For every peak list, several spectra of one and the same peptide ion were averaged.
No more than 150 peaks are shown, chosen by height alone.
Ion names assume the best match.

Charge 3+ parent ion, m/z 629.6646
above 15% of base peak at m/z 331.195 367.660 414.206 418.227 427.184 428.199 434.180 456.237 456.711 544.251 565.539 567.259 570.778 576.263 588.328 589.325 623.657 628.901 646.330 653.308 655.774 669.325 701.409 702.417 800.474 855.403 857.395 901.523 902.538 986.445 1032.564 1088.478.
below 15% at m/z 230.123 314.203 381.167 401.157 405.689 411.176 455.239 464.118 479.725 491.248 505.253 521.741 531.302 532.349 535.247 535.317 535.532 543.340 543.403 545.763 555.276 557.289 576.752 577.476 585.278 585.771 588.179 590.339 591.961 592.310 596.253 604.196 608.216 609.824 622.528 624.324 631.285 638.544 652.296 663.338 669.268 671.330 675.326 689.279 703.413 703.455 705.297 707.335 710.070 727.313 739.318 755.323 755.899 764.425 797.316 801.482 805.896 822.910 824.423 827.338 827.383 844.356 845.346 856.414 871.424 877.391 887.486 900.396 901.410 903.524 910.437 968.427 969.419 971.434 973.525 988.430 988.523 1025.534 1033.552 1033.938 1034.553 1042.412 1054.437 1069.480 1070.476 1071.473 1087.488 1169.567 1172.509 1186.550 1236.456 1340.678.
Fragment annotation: 331.195 (y3) | 418.227 (y4) | 531.302 (y5) | 588.328 (y6) | 701.409 (y7) | 800.474 (y8) | 901.523 (y9) | 1032.564 (y10) | 609.824 (y11^2) | 822.910 (y15^2) | 555.276 (b5) | 669.325 (b6) | 855.403 (b7) | 428.199 (b7^2) | 986.445 (b8) | 1087.488 (b9) | 544.251 (b9^2) | 1186.550 (b10) | 652.296 (b6-NH3) | 968.427 (b8-H2O) | 969.419 (b8-NH3) | 1069.480 (b9-H2O) | 535.247 (b9-H2O^2) | 585.278 (b10-NH3^2) | 623.657 (precursor-H2O^3) | 314.203 (int TVL) | 427.184 (int PTNN) | 589.325 (y6 13C) | 702.417 (y7 13C) | 703.413 (y7 13C2) | 801.482 (y8 13C) | 856.414 (b7 13C) | 902.538 (y9 13C) | 1033.552 (y10 13C) | 1070.476 (b9-H2O 13C)
Ranking:
- NKPTNNWMTVLGLSPSK (0.99)
Modified residues: none | Formula: C83H135N23O25S | Theoretical neutral mass: 1885.9720 Da | Share of listed intensity explained: 52% | Residues the ladder does not order: N1-K2, P3-N5, P15-K17

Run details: The sample material stems from Zea mays. Fragment ions were generated by CID.